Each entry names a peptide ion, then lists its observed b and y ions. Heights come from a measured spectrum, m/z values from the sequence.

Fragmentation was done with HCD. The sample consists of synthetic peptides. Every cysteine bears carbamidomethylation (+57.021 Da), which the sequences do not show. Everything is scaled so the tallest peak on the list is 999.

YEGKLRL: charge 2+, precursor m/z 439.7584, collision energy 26
288.203 30 y2
293.113 290 b2
293.705 130 y5(2+)
350.135 20 b3
358.227 140 y6(2+)
374.211 40 b6(2+)
401.287 100 y3
529.382 50 y4
586.404 999 y5
715.446 260 y6

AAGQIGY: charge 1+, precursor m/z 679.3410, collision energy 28
143.081 100 b2
182.081 20 y1
200.103 50 b3
239.103 20 y2
328.162 939 b4
352.187 170 y3
441.246 999 b5
480.245 80 y4
498.267 310 b6
537.267 90 y5
608.304 30 y6

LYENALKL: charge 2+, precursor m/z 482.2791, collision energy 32
132.102 160 y1
260.197 939 y2
277.155 330 b2
373.281 240 y3
406.197 50 b3
425.737 30 y7(2+)
444.318 140 y4
520.240 30 b4
558.361 350 y5
591.277 260 b5
687.404 999 y6
704.361 20 b6
832.456 30 b7
850.467 809 y7

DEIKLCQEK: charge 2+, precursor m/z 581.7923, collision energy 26
147.113 240 y1
245.077 589 b2
276.155 70 y2
358.161 170 b3
403.215 190 y6(2+)
404.214 80 y3
459.758 999 y7(2+)
486.256 70 b4
524.279 320 y8(2+)
564.245 360 y4
599.340 140 b5
677.329 599 y5
759.371 50 b6
805.424 639 y6
887.429 40 b7
918.508 180 y7
1016.472 100 b8

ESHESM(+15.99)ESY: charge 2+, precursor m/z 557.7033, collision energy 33
182.081 999 y1
217.082 140 b2
269.113 330 y2
354.141 150 b3
359.129 60 b6(2+)
483.183 220 b4
570.215 180 b5
717.251 270 b6
846.293 250 b7
933.325 130 b8

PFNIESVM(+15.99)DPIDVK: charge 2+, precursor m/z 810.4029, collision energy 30
147.113 190 y1
245.128 370 b2
246.181 250 y2
359.171 999 b3
361.208 170 y3
472.255 210 b4
571.345 759 y5
601.298 200 b5
686.372 90 y6
688.330 60 b6
787.398 30 b7
833.407 110 y7
932.476 80 y8
934.434 30 b8
1019.508 250 y9
1049.461 90 b9
1148.550 320 y10
1261.634 100 y11
1375.677 180 y12

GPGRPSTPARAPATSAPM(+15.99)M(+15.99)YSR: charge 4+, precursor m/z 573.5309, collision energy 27
175.119 10 y1
262.151 20 y2
327.172 40 b7(2+)
368.204 20 b4
406.223 20 b13(3+)
408.673 999 y6(2+)
425.214 40 y3
444.191 60 y7(2+)
572.250 60 y4
608.831 60 b13(2+)
653.337 30 b7
659.355 90 b14(2+)
702.871 290 b15(2+)
713.014 40 y20(3+)
719.285 60 y5
738.389 949 b16(2+)
816.338 340 y6
819.890 50 y15(2+)
860.433 20 b18(2+)